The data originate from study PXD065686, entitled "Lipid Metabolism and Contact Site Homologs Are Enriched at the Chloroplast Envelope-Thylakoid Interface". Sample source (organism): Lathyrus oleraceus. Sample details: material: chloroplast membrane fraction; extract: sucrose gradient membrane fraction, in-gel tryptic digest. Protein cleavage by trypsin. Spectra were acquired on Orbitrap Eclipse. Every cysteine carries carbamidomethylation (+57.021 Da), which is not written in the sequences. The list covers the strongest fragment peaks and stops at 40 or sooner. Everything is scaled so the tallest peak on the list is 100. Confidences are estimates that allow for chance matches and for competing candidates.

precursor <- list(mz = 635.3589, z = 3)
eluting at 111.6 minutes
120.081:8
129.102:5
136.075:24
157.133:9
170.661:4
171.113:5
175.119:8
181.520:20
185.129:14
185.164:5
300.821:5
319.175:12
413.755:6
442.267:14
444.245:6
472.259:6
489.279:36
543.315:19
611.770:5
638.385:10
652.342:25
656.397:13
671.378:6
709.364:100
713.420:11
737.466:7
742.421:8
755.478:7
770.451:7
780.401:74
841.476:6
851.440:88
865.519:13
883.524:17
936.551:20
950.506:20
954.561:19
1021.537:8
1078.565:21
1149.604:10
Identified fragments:
136.075  imm Y
157.133  a2
171.113  internal AV
175.119  y1
185.129  b2
319.175  y3
444.245  b5
489.279  y5
543.315  b6
638.385  b7-H2O
652.342  y6
656.397  b7
709.364  y7
780.401  y8
851.440  y9
865.519  b10-H2O
883.524  b10
936.551  b11-H2O
950.506  y10
954.561  b11
1021.537  y11
1078.565  y12
1149.604  y13
ID: LATSAVIVAGAVAAGYGLGSR
Reliability: firm
Mods: none
Chemical formula: C84H142N24O26
Calculated mass: 1903.0527 Da
Precursor mass error: +1.1 ppm
Bond coverage: 15 of 20
Stretches of unproven order: L1-A2, T3-A5, G17-L18, G19-S20